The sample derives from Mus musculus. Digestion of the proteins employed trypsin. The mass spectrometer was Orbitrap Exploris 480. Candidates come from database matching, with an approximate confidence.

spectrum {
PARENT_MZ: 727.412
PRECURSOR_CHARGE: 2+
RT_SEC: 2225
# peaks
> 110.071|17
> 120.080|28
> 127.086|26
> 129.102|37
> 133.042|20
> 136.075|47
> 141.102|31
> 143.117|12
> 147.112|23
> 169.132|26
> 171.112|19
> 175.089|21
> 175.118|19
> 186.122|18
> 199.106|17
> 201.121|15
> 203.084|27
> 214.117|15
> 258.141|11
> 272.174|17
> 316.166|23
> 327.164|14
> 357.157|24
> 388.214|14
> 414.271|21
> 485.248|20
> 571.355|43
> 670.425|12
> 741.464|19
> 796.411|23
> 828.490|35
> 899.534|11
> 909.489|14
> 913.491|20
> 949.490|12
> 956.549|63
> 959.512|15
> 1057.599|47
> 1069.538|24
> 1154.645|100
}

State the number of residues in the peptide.
14 residues in total.

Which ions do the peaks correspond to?
175.118: y1, 272.174: a2, 327.164: internal PTGA, 571.355: y5, 670.425: y6, 741.464: y7, 828.490: y8, 899.534: y9, 956.549: y10, 1057.599: y11, 1154.645: y12

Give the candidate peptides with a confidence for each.
LWPTGASAVPLVSR (0.99)